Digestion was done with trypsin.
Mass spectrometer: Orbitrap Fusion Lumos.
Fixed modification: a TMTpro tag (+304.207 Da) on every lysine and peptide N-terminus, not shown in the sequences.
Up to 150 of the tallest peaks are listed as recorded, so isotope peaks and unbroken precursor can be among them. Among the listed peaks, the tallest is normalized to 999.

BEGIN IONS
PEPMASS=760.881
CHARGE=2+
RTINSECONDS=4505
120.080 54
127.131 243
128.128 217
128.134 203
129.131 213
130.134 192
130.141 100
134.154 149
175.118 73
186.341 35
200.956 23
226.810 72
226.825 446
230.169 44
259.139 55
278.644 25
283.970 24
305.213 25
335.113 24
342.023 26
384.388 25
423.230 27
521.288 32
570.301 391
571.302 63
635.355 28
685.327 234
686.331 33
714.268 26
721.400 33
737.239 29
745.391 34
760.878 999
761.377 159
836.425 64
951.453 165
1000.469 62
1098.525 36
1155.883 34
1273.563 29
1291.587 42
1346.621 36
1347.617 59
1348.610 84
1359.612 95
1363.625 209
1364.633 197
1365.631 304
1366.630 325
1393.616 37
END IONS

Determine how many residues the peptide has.
10 residues.

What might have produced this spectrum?
1. SESLDDFFTR [high]

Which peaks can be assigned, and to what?
imm. F 120.08
tag reporter 127.13
tag reporter 128.13
tag reporter 128.13
tag reporter 129.13
tag reporter 130.13
tag reporter 130.14
tag reporter 134.15
y1 175.12
y2-NH3 259.14
cleaved tag 305.21
y3 423.23
b2 521.29
y4 570.30
y4 isotope 571.30
y5 685.33
y5 isotope 686.33
b4 721.40
precursor^2+ 760.88
precursor^2+ isotope 761.38
b5 836.43
b6 951.45
y8 1000.47
b7 1098.53
b9 1346.62

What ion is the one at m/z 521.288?
The peak at m/z 521.288 comes from b2, that is, the first 2 residues (SE), charge 1+.

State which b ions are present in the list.
b2, b4, b5, b6, b7 and b9.